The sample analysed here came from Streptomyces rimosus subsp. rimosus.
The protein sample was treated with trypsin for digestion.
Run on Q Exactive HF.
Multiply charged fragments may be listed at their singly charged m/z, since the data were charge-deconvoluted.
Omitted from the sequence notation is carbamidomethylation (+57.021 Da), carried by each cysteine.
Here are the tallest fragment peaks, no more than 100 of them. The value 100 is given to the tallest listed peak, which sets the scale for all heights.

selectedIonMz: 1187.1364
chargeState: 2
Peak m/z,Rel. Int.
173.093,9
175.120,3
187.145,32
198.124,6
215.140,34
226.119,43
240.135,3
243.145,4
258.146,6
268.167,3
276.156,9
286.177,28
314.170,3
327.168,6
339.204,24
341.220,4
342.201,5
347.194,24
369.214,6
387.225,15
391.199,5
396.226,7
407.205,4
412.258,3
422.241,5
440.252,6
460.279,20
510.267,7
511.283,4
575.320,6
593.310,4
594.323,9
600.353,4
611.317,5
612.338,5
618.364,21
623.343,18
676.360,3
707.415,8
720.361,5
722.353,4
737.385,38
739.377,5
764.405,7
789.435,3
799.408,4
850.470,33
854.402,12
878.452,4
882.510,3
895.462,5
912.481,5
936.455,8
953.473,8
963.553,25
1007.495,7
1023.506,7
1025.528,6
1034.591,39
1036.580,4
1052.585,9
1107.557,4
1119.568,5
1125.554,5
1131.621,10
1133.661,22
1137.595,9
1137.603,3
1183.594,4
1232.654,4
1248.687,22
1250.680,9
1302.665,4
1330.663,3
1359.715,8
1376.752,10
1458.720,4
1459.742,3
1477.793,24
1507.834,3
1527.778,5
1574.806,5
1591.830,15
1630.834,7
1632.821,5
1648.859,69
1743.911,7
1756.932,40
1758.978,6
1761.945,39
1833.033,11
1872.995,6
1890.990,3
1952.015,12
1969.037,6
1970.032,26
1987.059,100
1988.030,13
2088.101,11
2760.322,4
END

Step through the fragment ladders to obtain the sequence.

The precursor at m/z 1187.1364, charge 2+, has a neutral mass of 2372.258 Da.

y ions: C-terminus first, starting mass water plus a proton (19.018):
y2 276.156: +257.138 = a gap consistent with E + K, or R + T
y3 347.194: +71.038 = A
y4 460.279: +113.085 = L/I
y5 623.343: +163.064 = Y
y6 737.385: +114.042 = N
y7 850.470: +113.085 = L/I
y8 963.553: +113.083 = L/I
y9 1034.591: +71.038 = A
y10 1133.661: +99.070 = V
y11 1248.687: +115.026 = D
y12 1376.752: +128.065 = Q
y13 1477.793: +101.041 = T
y14 1591.830: +114.037 = N
y15 1648.859: +57.029 = G
y16 1761.945: +113.086 = L/I
y18 1987.059: +225.114 = a gap consistent with P + Q
y19 2088.101: +101.042 = T
Taking the last y ion from MH+ leaves 285.16 = a gap consistent with V + W

Stepping through the b ions from the N-terminus, beginning from a proton (1.007):
b2 215.140: +214.133 = a gap consistent with L/I + T
b3 286.177: +71.037 = A
b4 387.225: +101.048 = T
b6 612.338: +225.113 = a gap consistent with P + Q

Putting the steps together: (214.133 Da)AT(225.113 Da)LGNTQDVALLNYLA(257.138 Da). This is not a full sequence. Mass does not tell L from I, so L stands for either.

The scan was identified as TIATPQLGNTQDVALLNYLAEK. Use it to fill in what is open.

Gap 214.133 -> TI (214.132)
Gap 225.113 -> PQ (225.111)
Gap 257.138 -> EK (257.138)
Its calculated mass is 2372.259 Da, and the precursor gives 2372.258.

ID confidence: 99%
Annotation:
276.156 → y2
347.194 → y3
460.279 → y4
623.343 → y5
737.385 → y6
850.470 → y7
963.553 → y8
1034.591 → y9
1133.661 → y10
1248.687 → y11
1376.752 → y12
1477.793 → y13
1591.830 → y14
1648.859 → y15
1761.945 → y16
1987.059 → y18
2088.101 → y19
215.140 → b2
286.177 → b3
387.225 → b4
612.338 → b6
258.146 → y2-H2O
720.361 → y6-NH3
1359.715 → y12-NH3
1574.806 → y14-NH3
1630.834 → y15-H2O
1969.037 → y18-H2O
1970.032 → y18-NH3
268.167 → b3-H2O
369.214 → b4-H2O
594.323 → b6-H2O
707.415 → b7-H2O
187.145 → a2
173.093 → int AT
198.124 → int PQ-CO
226.119 → int PQ
314.170 → int LAE
327.168 → int TPQ
339.204 → int PQL
341.220 → int LLN
391.199 → int LNY
396.226 → int PQLG
412.258 → int ALLN
440.252 → int TPQL
510.267 → int PQLGN
611.317 → int PQLGNT